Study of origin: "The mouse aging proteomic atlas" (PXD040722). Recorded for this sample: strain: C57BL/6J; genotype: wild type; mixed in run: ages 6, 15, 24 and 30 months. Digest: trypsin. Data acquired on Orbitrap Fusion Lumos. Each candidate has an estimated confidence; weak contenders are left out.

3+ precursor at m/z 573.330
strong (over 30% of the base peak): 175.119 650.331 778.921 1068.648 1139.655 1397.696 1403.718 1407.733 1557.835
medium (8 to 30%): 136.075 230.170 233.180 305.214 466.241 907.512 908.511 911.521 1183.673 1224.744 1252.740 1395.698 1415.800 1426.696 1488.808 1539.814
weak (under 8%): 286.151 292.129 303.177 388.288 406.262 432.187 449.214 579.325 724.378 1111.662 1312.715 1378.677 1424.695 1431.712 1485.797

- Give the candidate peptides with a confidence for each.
  1) [TMTpro]-TEDGK[TMTpro]IYQR (99%)

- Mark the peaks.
  Y immonium 136.075; y1+ 175.119; y2-NH3+ 286.151; y2+ 303.177; cleaved tag 305.214; b1+ 406.262; y3-NH3+ 449.214; y3+ 466.241; y4+ 579.325; b3+ 650.331; y6+ 1068.648; a5+ 1111.662; b5+ 1139.655; y7+ 1183.673; a6+ 1224.744; b6+ 1252.740; y8+ 1312.715; b7+ 1415.800

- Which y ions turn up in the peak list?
  y1, y2, y3, y4, y6, y7 and y8.

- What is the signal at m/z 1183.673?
  For m/z 1183.673, the assignment is y7+: the last 7 residues (DGKIYQR), charge 1+.

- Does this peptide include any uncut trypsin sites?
  Number missed: 1, directly after K5.